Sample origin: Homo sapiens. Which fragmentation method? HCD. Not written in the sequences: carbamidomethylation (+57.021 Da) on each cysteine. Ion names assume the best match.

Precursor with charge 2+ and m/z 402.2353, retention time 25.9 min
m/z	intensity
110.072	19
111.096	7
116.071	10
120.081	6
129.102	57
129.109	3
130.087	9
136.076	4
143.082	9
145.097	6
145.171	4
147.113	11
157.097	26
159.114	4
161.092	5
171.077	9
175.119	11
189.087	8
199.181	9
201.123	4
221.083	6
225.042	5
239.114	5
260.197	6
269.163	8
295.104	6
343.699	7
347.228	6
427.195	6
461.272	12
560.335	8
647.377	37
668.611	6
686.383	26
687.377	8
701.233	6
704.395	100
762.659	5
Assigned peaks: y1 at 147.113, y2 at 260.197, y3 at 347.228, y4 at 461.272, y5 at 560.335, y6 at 647.377, y7 at 704.395, b2 at 157.097, y1-NH3 at 130.087, y7-H2O at 686.383, y7-NH3 at 687.377, y7-H2O++ at 343.699, a2 at 129.102, int(SI) at 201.123
First choice: VGSVNSIK (confidence 0.99)
Formula: C34H62N10O12 | Calculated mass: 802.4549 Da | Share of listed intensity explained: 65% | From protein: WD repeat-containing protein 37 (WDR37, Q9Y2I8) | Organism: Homo sapiens | Precursor neutral mass: 802.456 Da | Residues whose order the peaks leave open: none